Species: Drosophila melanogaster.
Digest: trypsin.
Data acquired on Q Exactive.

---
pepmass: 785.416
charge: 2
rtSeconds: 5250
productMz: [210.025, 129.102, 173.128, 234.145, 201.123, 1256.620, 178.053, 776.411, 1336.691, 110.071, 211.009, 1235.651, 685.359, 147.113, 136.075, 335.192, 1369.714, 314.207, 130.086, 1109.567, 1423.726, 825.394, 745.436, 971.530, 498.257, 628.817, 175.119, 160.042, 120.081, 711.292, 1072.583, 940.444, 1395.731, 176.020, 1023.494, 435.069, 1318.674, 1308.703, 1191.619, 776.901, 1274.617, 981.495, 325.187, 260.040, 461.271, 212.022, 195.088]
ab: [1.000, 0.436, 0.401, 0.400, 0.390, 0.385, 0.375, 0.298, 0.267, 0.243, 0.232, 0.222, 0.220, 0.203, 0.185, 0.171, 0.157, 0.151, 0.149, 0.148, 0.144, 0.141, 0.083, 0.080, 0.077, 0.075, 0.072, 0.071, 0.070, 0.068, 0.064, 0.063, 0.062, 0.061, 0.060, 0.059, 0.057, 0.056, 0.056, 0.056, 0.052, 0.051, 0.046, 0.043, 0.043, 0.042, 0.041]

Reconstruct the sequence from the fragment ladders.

The precursor at m/z 785.416 with charge 2+ has a neutral mass of 1568.817 Da.

Here is the y series, read from the C-terminus and starting from water plus a proton (19.018):
y1 147.113: +128.095 = K
y2 234.145: +87.032 = S
y3 335.192: +101.047 = T
y4 498.257: +163.065 = Y
y ion 825.394: +327.137 = a gap of unknown composition
y ion 981.495: +156.101 = R
y ion 1109.567: +128.072 = Q
y ion 1256.620: +147.053 = F
y ion 1369.714: +113.094 = L/I
Last y ion to whole peptide (MH+): 200.11 = tentatively L/I + S, or T + V, order unknown

The b-ion series, read from the N-terminus, with a start of 1.007 (one proton):
b2 201.123: +200.116 = tentatively L/I + S, or T + V, order unknown
b3 314.207: +113.084 = L/I
b4 461.271: +147.064 = F
b6 745.436: +284.165 = tentatively Q + R, order unknown
b8 971.530: +226.094 = tentatively E + P, order unknown
b9 1072.583: +101.053 = T
b10 1235.651: +163.068 = Y
b11 1336.691: +101.040 = T
b12 1423.726: +87.035 = S
Difference between MH+ less water and the last b ion: 128.09 = K

So far the sequence reads [gap 200.116]LFQR[gap 226.094]TYTSK, with masses in place of the unread parts. Read L as L or I.

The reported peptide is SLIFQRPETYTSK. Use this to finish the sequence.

200.116 Da is SL, whose residues add up to 200.116.
226.094 Da is PE, whose residues add up to 226.095.
Total: 1568.820 Da calculated, 1568.817 Da from the precursor.

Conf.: secure
Assigned peaks:
- 120.081: imm(F)
- 129.102: y1-H2O
- 130.086: y1-NH3
- 136.075: imm(Y)
- 147.113: y1
- 173.128: a2
- 201.123: b2
- 234.145: y2
- 314.207: b3
- 335.192: y3
- 461.271: b4
- 498.257: y4
- 628.817: y10++
- 685.359: y11++
- 745.436: b6
- 776.411: precursor-H2O++
- 776.901: precursor-NH3++
- 825.394: y7
- 971.530: b8
- 981.495: y8
- 1072.583: b9
- 1109.567: y9
- 1235.651: b10
- 1256.620: y10
- 1308.703: a11
- 1318.674: b11-H2O
- 1336.691: b11
- 1369.714: y11
- 1395.731: a12
- 1423.726: b12